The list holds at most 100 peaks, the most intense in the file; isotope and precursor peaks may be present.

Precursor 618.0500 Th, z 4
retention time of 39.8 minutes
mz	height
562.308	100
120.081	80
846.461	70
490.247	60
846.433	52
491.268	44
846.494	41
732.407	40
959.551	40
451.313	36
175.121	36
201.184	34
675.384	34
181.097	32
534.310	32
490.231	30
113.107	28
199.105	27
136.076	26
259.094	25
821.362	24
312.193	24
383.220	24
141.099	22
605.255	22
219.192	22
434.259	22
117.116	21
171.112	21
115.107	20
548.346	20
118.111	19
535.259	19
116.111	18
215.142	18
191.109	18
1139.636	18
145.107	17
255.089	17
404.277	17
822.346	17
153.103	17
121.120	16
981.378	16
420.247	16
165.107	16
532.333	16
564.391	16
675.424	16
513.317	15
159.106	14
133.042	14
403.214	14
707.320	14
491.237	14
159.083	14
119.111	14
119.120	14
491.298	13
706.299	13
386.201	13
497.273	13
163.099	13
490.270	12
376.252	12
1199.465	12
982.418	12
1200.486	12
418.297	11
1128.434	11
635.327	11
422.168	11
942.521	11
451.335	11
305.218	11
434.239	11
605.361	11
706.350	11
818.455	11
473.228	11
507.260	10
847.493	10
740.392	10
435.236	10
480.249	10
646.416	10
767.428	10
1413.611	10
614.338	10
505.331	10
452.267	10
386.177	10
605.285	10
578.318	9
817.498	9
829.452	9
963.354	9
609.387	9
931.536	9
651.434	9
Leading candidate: [+304.2054]-EGALGNIPTIAFC[+57.0215]DTDSPMR [0.99]
Modifications: an iTRAQ 8-plex tag on the N-terminus and carbamidomethylation on C13 | Calculated mass: 2468.1982 Da | Matched intensity: 39% | Backbone bonds with an ion: 14 of 19 | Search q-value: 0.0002 | Observed mass: 2468.171 Da | Residues the ladder does not order: L4-G5, T9-I10, D14-D16, P18-M19
Ions assigned:
175.121,y1
403.214,y3
490.247,y4
821.362,y7
981.378,y8
1128.434,y9
1199.465,y10
1413.611,y12
707.320,y12^2+
434.259,b1
491.268,b2
562.308,b3
732.407,b5
846.461,b6
959.551,b7
963.354,y8-H2O
829.452,b6-NH3
942.521,b7-NH3
1139.636,b9-H2O
534.310,a3
312.193,int IPT
133.042,Imm-C(cam)
113.107,reporter ion
115.107,reporter ion
116.111,reporter ion
117.116,reporter ion
118.111,reporter ion
119.111,reporter ion
119.120,reporter ion
121.120,reporter ion

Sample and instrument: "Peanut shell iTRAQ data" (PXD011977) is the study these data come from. The sample was prepared from Arachis hypogaea. The protease here was trypsin. Spectra were acquired on TripleTOF 5600.